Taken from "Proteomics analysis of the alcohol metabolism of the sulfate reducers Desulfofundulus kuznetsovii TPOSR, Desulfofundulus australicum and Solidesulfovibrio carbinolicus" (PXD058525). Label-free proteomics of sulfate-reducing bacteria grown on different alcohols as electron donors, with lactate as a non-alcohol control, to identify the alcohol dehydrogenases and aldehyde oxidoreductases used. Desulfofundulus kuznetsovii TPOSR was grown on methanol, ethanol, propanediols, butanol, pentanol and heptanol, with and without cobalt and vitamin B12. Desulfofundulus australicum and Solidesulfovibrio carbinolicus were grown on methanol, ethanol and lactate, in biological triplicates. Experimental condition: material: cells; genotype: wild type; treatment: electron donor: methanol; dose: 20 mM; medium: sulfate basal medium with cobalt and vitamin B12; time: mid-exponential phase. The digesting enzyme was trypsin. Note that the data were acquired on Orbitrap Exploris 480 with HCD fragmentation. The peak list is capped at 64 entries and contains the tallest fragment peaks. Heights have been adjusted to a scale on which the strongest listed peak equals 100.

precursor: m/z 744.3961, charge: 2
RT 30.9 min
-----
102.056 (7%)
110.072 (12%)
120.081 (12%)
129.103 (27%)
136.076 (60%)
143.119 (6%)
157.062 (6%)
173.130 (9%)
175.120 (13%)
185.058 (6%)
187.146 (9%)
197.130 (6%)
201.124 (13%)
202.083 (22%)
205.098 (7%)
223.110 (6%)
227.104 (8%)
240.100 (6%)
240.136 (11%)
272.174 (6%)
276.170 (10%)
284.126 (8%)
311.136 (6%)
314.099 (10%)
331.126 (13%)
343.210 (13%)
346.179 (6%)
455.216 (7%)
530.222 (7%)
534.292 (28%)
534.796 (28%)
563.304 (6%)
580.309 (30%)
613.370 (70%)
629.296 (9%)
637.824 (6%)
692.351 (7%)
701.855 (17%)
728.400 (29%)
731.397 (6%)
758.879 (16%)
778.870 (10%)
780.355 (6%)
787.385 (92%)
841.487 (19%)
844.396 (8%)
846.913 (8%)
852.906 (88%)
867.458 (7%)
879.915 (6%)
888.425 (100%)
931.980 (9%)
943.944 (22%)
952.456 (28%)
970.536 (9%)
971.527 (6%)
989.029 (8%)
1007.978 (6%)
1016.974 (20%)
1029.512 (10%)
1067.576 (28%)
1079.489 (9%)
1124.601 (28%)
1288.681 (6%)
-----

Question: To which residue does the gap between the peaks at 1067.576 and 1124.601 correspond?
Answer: The gap comes to 57.025. The residue that fits is glycine (G), residue mass 57.021.

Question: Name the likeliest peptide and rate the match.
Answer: LSYGPELDPVIER (confidence 99%)

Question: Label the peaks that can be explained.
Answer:
y1 175.120
y5 613.370
y6 728.400
y7 841.487
y8 970.536
y9 1067.576
y9++ 534.292
y10 1124.601
b2 201.124
b3-H2O 346.179
b6-H2O 629.296
a2 173.130
internal-GPE 284.126
internal-PELD 455.216
imm(E) 102.056
imm(Y) 136.076
y9++ isotope 534.796

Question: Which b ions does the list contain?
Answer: b2.